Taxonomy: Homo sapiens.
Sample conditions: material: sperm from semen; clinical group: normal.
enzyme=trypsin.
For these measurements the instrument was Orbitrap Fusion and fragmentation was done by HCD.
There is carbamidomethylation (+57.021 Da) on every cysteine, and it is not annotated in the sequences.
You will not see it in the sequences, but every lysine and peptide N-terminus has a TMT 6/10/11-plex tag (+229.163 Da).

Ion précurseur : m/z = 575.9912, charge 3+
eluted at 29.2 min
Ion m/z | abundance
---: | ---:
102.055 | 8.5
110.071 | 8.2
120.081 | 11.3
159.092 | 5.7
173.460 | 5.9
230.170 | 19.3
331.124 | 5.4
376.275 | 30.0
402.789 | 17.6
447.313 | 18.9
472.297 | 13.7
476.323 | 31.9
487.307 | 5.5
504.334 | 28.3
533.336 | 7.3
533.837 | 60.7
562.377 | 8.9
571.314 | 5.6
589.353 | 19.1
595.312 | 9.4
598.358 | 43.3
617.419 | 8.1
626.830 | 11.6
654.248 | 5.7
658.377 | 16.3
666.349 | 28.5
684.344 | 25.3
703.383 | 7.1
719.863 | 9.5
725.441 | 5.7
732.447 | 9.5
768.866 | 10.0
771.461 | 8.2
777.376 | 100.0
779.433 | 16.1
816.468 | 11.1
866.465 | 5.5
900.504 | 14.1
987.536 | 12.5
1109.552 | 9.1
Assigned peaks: 376.275 (y1 +K) | 504.334 (y2 +Q) | 617.419 (y3 +I) | 732.447 (y4 +D) | 595.312 (b3 +SFM) | 666.349 (b4 +A) | 779.433 (b5 +L) | 866.465 (b6 +S) | 1109.552 (b8 +QD) | 487.307 (y2-NH3) | 331.124 (internal SQD) | 120.081 (imm(F)) | 230.170 (tag ion)
Top candidate: SFMALSQDIQK
Confidence in the match: 99%
Modified residues: only the fixed ones
Precursor error: -1.1 ppm
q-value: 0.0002
Protein: Caprin-1 (CAPRIN1, Q14444)
Species: Homo sapiens
Neutral mass: 1724.952 Da
Order not shown by the fragments: S1-M3